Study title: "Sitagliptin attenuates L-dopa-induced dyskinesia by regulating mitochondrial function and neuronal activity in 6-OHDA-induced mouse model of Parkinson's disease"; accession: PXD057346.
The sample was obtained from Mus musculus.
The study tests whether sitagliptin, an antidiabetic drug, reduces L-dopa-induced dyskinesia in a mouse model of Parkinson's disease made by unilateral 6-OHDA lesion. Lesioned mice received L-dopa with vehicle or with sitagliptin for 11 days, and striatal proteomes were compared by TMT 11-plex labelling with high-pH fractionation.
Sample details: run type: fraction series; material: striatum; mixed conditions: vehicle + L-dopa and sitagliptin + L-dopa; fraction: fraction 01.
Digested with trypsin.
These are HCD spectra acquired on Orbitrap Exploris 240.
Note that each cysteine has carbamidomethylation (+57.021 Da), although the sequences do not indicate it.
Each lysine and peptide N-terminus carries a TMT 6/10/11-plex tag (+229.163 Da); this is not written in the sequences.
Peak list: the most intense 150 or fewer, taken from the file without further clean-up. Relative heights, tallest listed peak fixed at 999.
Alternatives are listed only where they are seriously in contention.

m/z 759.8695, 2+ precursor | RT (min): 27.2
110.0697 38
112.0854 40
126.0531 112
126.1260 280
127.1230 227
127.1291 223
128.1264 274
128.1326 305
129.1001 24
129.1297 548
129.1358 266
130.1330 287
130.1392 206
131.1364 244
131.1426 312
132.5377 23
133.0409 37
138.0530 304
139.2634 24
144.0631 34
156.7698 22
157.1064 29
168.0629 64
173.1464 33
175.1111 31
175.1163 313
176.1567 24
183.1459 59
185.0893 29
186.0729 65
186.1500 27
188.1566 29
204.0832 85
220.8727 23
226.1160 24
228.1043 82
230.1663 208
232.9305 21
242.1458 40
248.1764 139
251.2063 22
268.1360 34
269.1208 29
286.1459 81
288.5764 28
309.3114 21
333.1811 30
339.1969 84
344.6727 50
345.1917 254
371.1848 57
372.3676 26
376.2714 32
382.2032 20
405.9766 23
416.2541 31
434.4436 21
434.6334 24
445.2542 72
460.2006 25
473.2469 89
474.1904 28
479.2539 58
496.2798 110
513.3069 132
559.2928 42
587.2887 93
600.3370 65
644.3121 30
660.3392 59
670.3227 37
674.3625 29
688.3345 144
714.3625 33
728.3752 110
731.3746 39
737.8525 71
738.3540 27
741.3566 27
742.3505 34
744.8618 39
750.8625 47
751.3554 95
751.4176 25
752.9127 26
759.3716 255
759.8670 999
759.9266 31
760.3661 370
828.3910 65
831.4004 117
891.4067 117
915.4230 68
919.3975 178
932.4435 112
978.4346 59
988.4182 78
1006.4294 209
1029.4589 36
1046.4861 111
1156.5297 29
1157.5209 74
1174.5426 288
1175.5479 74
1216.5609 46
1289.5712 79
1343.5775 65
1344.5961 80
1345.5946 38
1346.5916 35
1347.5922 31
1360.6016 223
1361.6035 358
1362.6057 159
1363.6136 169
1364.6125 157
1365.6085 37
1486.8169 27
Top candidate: DQNTACSPLQR
Conf.: secure, 99%
Chemical formula: C58[13C]4H104N19[15N]O22S; Monoisotopic mass: 1517.7459 Da; Precursor error: -14.1 ppm; Intensity explained: 67%; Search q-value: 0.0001; Taxon: Mus musculus; Residues whose order the peaks leave open: A5-C6
Peak assignments: 175.1163 y1, 416.2541 y3, 513.3069 y4, 600.3370 y5, 831.4004 y7, 932.4435 y8, 1046.4861 y9, 1174.5426 y10, 345.1917 b1, 473.2469 b2, 587.2887 b3, 688.3345 b4, 919.3975 b6, 1006.4294 b7, 1216.5609 b9, 157.1064 y1-H2O, 286.1459 y2-NH3, 496.2798 y4-NH3, 915.4230 y8-NH3, 1029.4589 y9-NH3, 1156.5297 y10-H2O, 1157.5209 y10-NH3, 670.3227 b4-H2O, 741.3566 b5-H2O, 742.3505 b5-NH3, 988.4182 b7-H2O, 445.2542 a2, 559.2928 a3, 660.3392 a4, 891.4067 a6, 978.4346 a7, 750.8625 precursor-H2O++, 751.3554 precursor-NH3++, 759.8670 precursor++, 185.0893 internal SP, 242.1458 internal LQ, 339.1969 internal PLQ, 112.0854 immonium R-NH3, 133.0409 immonium C(cam), 230.1663 cleaved tag, 126.1260 tag reporter, 127.1230 tag reporter, 127.1291 tag reporter, 128.1264 tag reporter, 128.1326 tag reporter, 129.1297 tag reporter, 129.1358 tag reporter, 130.1330 tag reporter, 130.1392 tag reporter, 131.1364 tag reporter, 131.1426 tag reporter, 760.3661 precursor++ isotope, 1175.5479 y10 isotope